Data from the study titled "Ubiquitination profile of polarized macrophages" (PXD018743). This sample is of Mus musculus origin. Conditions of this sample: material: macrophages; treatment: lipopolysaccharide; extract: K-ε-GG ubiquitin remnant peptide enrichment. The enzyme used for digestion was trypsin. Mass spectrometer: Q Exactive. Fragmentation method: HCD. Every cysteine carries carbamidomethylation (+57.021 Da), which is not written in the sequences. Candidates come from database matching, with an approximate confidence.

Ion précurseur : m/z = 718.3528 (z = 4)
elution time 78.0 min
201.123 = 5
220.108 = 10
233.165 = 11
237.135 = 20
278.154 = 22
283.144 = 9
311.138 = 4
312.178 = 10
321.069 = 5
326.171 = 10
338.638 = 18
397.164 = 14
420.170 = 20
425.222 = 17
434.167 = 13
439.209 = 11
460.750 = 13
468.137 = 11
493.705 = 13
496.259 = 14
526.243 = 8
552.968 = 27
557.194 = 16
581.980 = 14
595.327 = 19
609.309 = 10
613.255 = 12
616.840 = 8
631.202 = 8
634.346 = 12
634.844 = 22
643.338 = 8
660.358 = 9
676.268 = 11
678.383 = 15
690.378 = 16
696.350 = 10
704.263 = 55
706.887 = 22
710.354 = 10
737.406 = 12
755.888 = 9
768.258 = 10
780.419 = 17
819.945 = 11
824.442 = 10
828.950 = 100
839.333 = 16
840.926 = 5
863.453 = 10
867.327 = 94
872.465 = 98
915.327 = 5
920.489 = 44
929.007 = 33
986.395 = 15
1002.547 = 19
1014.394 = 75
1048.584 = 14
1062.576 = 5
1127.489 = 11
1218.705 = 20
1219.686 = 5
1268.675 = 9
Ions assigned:
  278.154 y2
  425.222 y3
  496.259 y4
  595.327 y5
  710.354 y6
  920.489 y8
  460.750 y8++
  1048.584 y9
  678.383 y12++
  706.887 y13++
  780.419 y14++
  828.950 y15++
  552.968 y15+++
  872.465 y16++
  581.980 y16+++
  929.007 y17++
  1002.547 y18++
  237.135 b2
  397.164 b3
  557.194 b4
  704.263 b5
  867.327 b6
  434.167 b6++
  1014.394 b7
  1127.489 b8
  819.945 y15-H2O++
  863.453 y16-H2O++
  676.268 a5
  839.333 a6
  986.395 a7
  201.123 internal IS
  283.144 internal FY-CO
  311.138 internal FY
  321.069 internal CC
  326.171 internal PLD
  439.209 internal PFGH
  468.137 internal CCF
  609.309 internal PFGHGL
  631.202 internal CCFY
Candidate sequences:
  VHCCFYFISPFGHGLKPLDVAFMK - very high, 99%
Mods: only the fixed ones; Calculated mass: 2869.3906 Da; Precursor mass error: -3.0 ppm; Share of listed intensity explained: 77%; Taxon: Mus musculus